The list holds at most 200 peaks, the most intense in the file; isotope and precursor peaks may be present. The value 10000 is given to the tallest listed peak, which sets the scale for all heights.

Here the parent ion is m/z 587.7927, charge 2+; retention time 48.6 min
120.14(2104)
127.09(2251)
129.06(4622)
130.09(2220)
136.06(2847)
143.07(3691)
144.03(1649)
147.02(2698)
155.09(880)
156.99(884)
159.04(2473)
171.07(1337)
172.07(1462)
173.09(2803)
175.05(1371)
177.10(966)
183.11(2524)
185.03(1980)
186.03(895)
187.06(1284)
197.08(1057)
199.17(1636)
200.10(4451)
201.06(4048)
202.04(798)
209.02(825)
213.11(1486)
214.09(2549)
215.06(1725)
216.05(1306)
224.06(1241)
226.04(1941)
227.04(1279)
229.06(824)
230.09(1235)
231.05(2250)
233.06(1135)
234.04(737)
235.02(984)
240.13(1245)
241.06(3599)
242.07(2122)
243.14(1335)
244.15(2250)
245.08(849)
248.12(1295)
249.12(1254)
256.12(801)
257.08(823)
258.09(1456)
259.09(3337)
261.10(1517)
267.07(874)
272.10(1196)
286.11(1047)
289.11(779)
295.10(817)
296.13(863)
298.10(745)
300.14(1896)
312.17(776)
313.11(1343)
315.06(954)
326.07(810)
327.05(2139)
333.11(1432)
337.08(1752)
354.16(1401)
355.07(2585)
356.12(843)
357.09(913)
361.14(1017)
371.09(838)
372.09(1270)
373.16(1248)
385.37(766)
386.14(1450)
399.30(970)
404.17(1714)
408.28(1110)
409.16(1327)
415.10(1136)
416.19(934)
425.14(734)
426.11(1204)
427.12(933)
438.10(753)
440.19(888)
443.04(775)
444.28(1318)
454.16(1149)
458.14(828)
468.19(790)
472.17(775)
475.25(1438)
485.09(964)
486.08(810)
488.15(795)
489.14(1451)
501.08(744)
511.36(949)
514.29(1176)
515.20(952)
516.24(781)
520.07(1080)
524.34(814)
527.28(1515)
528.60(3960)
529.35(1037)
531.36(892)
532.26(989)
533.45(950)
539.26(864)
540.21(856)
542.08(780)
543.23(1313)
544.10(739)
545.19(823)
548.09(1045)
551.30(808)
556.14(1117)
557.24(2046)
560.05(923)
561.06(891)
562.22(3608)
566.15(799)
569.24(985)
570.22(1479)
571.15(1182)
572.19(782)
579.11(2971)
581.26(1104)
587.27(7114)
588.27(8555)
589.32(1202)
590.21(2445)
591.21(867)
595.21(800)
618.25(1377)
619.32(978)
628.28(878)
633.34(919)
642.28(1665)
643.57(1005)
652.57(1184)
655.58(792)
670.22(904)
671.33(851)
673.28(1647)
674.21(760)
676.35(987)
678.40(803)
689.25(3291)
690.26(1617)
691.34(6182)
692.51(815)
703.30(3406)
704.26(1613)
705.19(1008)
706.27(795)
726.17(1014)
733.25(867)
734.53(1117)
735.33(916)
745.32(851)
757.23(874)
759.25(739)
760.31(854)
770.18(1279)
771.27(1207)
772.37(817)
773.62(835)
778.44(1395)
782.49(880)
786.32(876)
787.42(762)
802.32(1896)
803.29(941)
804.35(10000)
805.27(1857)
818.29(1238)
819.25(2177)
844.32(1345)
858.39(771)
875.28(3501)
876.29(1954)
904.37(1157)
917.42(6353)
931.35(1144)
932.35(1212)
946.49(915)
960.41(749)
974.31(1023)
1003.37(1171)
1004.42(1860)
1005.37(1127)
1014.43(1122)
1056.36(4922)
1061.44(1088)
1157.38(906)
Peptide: ENEVIE[Carbamidomethyl]AWK
Est. probability: 40%
Could also be: none
Observed mass: 1173.571 Da
Marked peaks: 129.06 = y1-H2O, 703.30 = y5, 147.02 = y1, 355.07 = b3-H2O, 159.04 = imm. W, 590.21 = y4, 244.15 = b2, 226.04 = b2-H2O, 802.32 = y6, 404.17 = y3, 704.26 = y5 iso1, 333.11 = y2, 931.35 = y7, 803.29 = y6 iso1, 591.21 = y4 iso1, 472.17 = b4

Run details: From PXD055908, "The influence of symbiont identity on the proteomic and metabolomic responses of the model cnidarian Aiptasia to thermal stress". The sample analysed here came from Exaiptasia diaphana. Conditions of this sample: material: host tissue fraction (symbionts removed). Peptides were generated by digestion with trypsin. MS instrument: Orbitrap Fusion Lumos | fragmentation: HCD. Low-resolution MS/MS; allow 0.5 m/z on fragment masses.